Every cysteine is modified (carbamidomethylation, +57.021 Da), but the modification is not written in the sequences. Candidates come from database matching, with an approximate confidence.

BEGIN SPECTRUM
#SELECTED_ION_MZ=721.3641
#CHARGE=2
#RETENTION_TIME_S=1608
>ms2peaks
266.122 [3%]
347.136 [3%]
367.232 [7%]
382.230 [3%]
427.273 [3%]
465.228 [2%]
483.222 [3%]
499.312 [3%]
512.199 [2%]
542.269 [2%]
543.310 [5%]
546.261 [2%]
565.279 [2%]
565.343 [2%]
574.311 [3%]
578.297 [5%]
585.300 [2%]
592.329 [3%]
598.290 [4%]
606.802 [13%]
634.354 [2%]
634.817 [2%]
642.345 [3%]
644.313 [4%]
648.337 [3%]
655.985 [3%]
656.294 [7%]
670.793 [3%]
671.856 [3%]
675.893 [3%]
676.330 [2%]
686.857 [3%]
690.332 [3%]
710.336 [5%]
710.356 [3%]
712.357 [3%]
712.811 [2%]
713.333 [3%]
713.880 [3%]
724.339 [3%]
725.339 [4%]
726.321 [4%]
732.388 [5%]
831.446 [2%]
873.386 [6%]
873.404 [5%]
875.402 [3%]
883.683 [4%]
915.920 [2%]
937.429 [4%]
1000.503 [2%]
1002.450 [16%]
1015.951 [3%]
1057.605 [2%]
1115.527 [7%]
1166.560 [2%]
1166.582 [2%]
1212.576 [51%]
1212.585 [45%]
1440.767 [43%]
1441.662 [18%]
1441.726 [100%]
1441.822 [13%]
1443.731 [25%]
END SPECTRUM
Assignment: TKPLEYGYVDEK
Est. probability: 0.99
Mods: none
Chemical formula: C66H100N14O22
Calculated monoisotopic mass: 1440.7137 Da
Mass error: -0.0 ppm
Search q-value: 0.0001
Protein's organism: Chryseobacterium nematophagum
Precursor neutral mass: 1440.714 Da
Assigned peaks: y6 (710.336), y7 (873.404), y8 (1002.450), y9 (1115.527), y10 (1212.576), y10^2 (606.802), b6 (732.388), b10 (1166.582), y10-NH3^2 (598.290), precursor-H2O^2 (712.357), precursor (1441.726), int. YGYV (483.222)

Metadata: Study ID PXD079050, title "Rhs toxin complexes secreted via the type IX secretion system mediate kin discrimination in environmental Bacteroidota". Source organism: Chryseobacterium nematophagum. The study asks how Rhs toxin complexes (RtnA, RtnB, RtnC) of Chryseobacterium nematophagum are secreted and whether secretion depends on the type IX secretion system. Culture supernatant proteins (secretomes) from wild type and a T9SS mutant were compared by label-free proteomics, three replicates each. Conditions of this sample: material: culture supernatant (secreted proteins); genotype: wild type; time: overnight culture; extract: TCA precipitation. Protease: trypsin. Instrument for these spectra: timsTOF HT.